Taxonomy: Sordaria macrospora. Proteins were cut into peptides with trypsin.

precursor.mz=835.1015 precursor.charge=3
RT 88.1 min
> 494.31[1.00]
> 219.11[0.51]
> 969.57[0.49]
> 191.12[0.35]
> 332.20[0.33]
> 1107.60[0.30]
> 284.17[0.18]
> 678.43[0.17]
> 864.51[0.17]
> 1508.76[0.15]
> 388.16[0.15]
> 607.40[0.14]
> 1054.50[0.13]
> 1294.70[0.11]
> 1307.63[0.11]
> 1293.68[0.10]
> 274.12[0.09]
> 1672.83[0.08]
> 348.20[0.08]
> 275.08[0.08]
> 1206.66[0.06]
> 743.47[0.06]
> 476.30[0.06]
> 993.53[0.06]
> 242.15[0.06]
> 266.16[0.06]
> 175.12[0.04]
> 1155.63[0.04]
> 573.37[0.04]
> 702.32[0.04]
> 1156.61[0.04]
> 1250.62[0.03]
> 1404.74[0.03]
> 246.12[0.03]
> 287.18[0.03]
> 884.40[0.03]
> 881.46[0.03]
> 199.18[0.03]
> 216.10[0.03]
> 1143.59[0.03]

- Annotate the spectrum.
  y(2) 284.17
y(4) 494.31
y(5) 607.40
y(6) 678.43
y(7) 864.51
y(9) 1107.60
y(10) 1206.66
y(11) 1293.68
b(2) 219.11
b(3) 332.20
y(2)-H2O 266.16
y(4)-H2O 476.30
y(12)-NH3 1404.74
b(6)-NH3 702.32
a(2) 191.12
internal SQ 216.10
internal C(cam)L-CO 246.12
internal C(cam)L 274.12
internal NC(cam) 275.08
internal PLH 348.20
internal LNC(cam) 388.16

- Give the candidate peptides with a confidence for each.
  AFLLNC(cam)LYSQSVNEWAIPLHK
Probability correct: 99%
Also possible: none close

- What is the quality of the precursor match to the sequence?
  Theory gives m/z 835.0983; the error is then +3.9 ppm.

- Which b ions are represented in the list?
  b2 and b3.

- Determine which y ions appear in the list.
  y2, y4, y5, y6, y7, y9, y10 and y11.

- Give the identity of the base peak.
  The peak at m/z 494.31 is y(4): the last 4 residues (PLHK), charge 1+.